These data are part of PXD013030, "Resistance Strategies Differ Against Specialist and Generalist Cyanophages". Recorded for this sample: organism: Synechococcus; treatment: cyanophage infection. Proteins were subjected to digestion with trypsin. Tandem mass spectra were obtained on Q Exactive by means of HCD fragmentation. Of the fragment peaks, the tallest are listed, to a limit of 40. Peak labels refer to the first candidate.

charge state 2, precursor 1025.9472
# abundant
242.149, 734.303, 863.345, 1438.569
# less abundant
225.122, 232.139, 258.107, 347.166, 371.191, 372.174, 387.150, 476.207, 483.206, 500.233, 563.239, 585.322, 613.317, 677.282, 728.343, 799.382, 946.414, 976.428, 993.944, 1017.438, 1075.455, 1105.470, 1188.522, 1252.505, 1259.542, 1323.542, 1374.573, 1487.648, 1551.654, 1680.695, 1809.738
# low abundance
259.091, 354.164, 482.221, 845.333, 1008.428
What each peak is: 232.139 [y2 +GR], 347.166 [y3 +D], 476.207 [y4 +E], 563.239 [y5 +S], 677.282 [y6 +N], 734.303 [y7 +G], 863.345 [y8 +E], 976.428 [y9 +I], 1105.470 [y10 +E], 1252.505 [y11 +M[+15.9949]], 1323.542 [y12 +A], 1438.569 [y13 +D], 1551.654 [y14 +L], 1680.695 [y15 +E], 1809.738 [y16 +E], 242.149 [b2 +LQ], 371.191 [b3 +E], 500.233 [b4 +E], 613.317 [b5 +L], 728.343 [b6 +D], 799.382 [b7 +A], 946.414 [b8 +M[+15.9949]], 1075.455 [b9 +E], 845.333 [y8-H2O], 1259.542 [y12-CH4SO], 1374.573 [y13-CH4SO], 1487.648 [y14-CH4SO], 225.122 [b2-NH3], 354.164 [b3-NH3], 482.221 [b4-H2O], 483.206 [b4-NH3], 585.322 [a5], 993.944 [p-CH4SO++], 1017.438 [p-NH3++], 258.107 [int(QE)], 259.091 [int(EE)], 372.174 [int(EEL)], 387.150 [int(QEE)]
Match: LQEELDAM[+15.9949]EIEGNSEDGR [0.99]
Mods: oxidation on M8 | Formula: C81H131N23O37S | Calculated monoisotopic mass: 2049.8797 Da | Precursor mass error: +0.1 ppm | Share of listed intensity explained: 97% | Bonds covered: 15 of 17 | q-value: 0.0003 | Neutral mass: 2049.880 Da